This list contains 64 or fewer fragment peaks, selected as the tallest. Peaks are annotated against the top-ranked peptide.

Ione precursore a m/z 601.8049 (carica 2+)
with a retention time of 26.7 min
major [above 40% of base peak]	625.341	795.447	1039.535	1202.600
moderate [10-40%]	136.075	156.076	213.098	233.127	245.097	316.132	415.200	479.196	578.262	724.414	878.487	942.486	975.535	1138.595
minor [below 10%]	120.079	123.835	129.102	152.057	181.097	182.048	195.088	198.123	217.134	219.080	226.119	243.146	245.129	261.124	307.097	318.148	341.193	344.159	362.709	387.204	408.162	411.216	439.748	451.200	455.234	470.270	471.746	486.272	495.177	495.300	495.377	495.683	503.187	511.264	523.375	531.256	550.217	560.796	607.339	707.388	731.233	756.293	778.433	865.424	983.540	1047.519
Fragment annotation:
156.076  y1
213.098  y2
341.193  y3
455.234  y4
625.341  y6
724.414  y7
362.709  y7²⁺
795.447  y8
942.486  y9
471.746  y9²⁺
1039.535  y10
261.124  b2
408.162  b3
479.196  b4
578.262  b5
1047.519  b10
195.088  y2-H2O
707.388  y7-NH3
878.487  y9-CH4SO
439.748  y9-CH4SO²⁺
975.535  y10-CH4SO
344.159  b3-CH4SO
415.200  b4-CH4SO
233.127  a2
451.200  a4
1202.600  prec
219.080  internal M[Oxidation]A
243.146  internal NK
245.097  internal PM[Oxidation]
316.132  internal PM[Oxidation]A
318.148  internal M[Oxidation]AV
136.075  immonium Y
Assignment: YPM[Oxidation]AVGLNKGH
ID confidence: very high
Also possible: none
Chemical formula: C53H83N15O15S; Monoisotopic mass: 1201.5914 Da; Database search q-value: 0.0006; Source protein: Large ribosomal subunit protein eL36 (RPL36, Q9Y3U8); Residues: 5-15; Precursor neutral mass: 1201.595 Da; Residues whose order the peaks leave open: G6-L7

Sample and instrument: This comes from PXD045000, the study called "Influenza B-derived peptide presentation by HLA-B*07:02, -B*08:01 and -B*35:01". The sample is from Homo sapiens. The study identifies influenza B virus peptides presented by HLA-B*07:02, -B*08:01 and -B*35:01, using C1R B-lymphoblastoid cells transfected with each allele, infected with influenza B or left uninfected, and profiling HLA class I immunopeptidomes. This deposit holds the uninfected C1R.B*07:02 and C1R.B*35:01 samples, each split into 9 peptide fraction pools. The experiment did not involve protease digestion of the sample. Which instrument? Q Exactive.